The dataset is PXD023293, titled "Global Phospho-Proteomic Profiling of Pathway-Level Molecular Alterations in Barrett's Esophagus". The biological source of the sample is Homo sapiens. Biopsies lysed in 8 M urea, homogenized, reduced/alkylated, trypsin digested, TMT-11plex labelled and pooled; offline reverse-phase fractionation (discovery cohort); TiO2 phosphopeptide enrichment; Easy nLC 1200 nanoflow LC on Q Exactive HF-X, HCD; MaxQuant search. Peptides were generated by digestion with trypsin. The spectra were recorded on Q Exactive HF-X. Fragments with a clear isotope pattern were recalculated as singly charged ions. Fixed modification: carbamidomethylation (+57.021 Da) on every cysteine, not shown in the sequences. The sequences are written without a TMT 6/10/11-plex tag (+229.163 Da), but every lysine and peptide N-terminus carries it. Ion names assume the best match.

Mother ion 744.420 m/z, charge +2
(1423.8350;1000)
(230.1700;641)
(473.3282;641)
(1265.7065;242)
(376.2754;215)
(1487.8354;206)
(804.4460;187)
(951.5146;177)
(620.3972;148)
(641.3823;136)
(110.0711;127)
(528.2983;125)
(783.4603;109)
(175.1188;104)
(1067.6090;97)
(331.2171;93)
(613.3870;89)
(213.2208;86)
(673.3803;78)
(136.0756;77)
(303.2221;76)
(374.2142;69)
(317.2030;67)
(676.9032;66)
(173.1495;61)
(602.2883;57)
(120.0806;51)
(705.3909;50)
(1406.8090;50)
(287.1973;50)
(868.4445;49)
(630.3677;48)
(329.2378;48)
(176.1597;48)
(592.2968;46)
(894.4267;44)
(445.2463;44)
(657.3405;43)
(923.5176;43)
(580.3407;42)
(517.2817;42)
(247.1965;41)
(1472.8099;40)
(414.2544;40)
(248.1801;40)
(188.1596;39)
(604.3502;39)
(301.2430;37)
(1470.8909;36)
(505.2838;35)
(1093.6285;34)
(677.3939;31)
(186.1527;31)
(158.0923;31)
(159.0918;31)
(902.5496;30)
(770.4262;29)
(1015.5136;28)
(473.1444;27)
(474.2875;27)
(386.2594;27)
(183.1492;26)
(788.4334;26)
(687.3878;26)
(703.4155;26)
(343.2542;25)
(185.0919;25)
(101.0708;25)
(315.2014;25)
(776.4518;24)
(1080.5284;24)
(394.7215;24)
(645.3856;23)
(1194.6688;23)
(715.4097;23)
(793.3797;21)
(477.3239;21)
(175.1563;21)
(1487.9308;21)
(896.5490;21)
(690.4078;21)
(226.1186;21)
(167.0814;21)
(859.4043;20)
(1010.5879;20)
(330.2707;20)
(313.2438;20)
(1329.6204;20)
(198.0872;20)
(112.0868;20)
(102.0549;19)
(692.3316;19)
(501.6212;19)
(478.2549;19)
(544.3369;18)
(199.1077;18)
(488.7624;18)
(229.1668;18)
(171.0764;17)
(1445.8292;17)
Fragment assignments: 376.2754 = y1 +K, 473.3282 = y2 +P, 620.3972 = y3 +F, 783.4603 = y4 +Y, 896.5490 = y5 +I, 1010.5879 = y6 +N, 331.2171 = b1 +T, 478.2549 = b2 +M[Oxidation], 592.2968 = b3 +N, 868.4445 = b5 +IY, 1015.5136 = b6 +F, 1093.6285 = y7-CH4SO, 414.2544 = b2-CH4SO, 528.2983 = b3-CH4SO, 641.3823 = b4-CH4SO, 804.4460 = b5-CH4SO, 951.5146 = b6-CH4SO, 303.2221 = a1, 1487.8354 = p, 120.0806 = immonium F, 136.0756 = immonium Y, 230.1700 = tag ion
Matches:
1. TM[Oxidation]NIYFPK, probability 99%
PTMs: oxidation on M2
Elemental formula: C64[13C]8H112N12[15N]2O17S
Calculated mass: 1486.8260 Da
Bond coverage: 7 of 7
Protein match: Phospholipase A-2-activating protein (PLAA, Q9Y263)
Residues: 530-537
Residues the ladder does not order: none